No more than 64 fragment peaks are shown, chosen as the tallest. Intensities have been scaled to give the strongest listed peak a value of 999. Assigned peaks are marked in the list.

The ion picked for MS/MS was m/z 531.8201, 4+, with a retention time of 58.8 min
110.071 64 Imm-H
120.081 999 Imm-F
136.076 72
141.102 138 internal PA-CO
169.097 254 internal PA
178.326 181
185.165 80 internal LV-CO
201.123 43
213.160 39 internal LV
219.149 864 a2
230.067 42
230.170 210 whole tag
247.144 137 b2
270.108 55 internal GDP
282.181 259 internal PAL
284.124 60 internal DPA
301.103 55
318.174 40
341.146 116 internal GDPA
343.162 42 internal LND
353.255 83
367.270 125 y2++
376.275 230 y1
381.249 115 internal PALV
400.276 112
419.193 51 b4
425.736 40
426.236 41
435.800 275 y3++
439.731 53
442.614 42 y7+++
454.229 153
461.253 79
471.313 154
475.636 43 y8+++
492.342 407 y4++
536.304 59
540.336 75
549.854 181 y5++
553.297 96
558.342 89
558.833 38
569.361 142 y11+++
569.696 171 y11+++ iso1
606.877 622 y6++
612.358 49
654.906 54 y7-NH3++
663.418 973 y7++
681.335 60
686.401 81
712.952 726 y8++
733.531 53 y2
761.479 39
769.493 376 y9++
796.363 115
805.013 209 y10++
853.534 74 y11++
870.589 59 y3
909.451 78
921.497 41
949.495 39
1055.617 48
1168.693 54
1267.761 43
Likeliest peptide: FVGDPALVLNDIHK(tmt)K(tmt) - 99%
Modifications: a TMT 6/10/11-plex tag on K14 and a TMT 6/10/11-plex tag on K15; Formula: C93[13C]8H164N22[15N]2O25; Mass error: +0.2 ppm; Bonds covered: 12 of 14; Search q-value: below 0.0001; Protein: Dystroglycan 1 (DAG1, Q14118); Position in protein: 612-626; Species: Homo sapiens

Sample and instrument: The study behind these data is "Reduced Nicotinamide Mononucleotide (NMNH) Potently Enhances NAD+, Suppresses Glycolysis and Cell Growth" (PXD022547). This sample is of Homo sapiens origin. Recorded for this sample: material: cultured cells. Protease for the digest: trypsin. Data were collected with HCD fragmentation on Orbitrap Fusion Lumos.